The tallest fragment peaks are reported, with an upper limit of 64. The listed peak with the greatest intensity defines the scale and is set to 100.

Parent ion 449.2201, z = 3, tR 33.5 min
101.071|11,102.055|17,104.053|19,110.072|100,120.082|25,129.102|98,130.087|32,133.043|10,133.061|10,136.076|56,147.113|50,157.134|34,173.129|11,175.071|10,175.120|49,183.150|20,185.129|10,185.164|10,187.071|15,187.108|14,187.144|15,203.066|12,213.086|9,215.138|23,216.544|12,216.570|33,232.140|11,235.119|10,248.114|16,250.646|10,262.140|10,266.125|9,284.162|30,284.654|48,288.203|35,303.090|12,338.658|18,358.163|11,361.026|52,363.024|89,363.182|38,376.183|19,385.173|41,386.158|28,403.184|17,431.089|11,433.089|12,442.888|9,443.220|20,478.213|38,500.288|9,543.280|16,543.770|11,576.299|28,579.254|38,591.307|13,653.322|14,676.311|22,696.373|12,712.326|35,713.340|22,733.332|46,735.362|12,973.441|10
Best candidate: QHHPLGPTDMGR
Conf.: 99%
Mods: none | Chemical formula: C56H88N20O17S | Monoisotopic mass: 1344.6357 Da | Matched intensity: 34% | Backbone bonds with an ion: 9 of 11 | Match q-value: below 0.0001 | Protein match: Centrosomal protein of 170 kDa protein B (CEP170B, Q9Y4F5) | Residues: 1011-1022 | Residues whose order the peaks leave open: Q1-H2, P4-L5
Peak annotations: 175.120 is y1, 232.140 is y2, 363.182 is y3, 478.213 is y4, 579.254 is y5, 676.311 is y6, 338.658 is y6(2+), 733.332 is y7, 266.125 is b2, 403.184 is b3, 358.163 is y7-H2O(2+), 248.114 is b2-H2O, 385.173 is b3-H2O, 386.158 is b3-NH3, 653.322 is b6-NH3, 101.071 is a1, 443.220 is parent-H2O(3+), 104.053 is imm. M, 110.072 is imm. H

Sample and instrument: Organism of origin: Homo sapiens. Experimental condition: material: brain tissue; clinical group: idiopathic Parkinson's disease. For digestion, trypsin was used. Instrument: Q Exactive HF; fragmentation: HCD.